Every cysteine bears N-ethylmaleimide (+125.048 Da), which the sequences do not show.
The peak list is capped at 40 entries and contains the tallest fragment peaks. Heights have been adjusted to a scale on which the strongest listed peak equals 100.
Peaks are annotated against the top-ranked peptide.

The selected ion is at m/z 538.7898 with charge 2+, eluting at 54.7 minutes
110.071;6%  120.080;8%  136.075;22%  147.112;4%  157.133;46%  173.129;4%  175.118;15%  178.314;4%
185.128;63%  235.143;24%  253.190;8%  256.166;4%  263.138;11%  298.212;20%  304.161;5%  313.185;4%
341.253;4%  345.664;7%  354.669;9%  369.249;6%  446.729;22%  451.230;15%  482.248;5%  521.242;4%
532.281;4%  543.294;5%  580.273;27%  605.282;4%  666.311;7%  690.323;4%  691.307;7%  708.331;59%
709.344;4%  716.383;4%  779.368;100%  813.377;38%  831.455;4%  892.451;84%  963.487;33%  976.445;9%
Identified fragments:
  175.118 y1
  304.161 y2
  451.230 y3
  580.273 y4
  708.331 y5
  354.669 y5^2
  779.368 y6
  892.451 y7
  446.729 y7^2
  963.487 y8
  482.248 y8^2
  185.128 b2
  298.212 b3
  369.249 b4
  690.323 y5-H2O
  691.307 y5-NH3
  345.664 y5-H2O^2
  157.133 a2
  341.253 a4
  256.166 internal ALA
  313.185 internal LAQ
  120.080 immonium F
Potential peptides:
1) LALAQEFER - confident
Chemical formula: C48H77N13O15
Calculated mass: 1075.5662 Da
Error: -1.1 ppm
Share of listed intensity explained: 77%
Bond coverage: 8 of 8
Precursor neutral mass: 1075.565 Da
Order taken from the database: none

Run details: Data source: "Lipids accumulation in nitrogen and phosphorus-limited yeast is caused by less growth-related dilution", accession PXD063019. The study covers Yarrowia lipolytica and Rhodotorula toruloides. Sample conditions: strain: IFO0880; material: cells; method: label-free data-dependent acquisition, Orbitrap Fusion Lumos. The protease here was trypsin. Fragmented using HCD.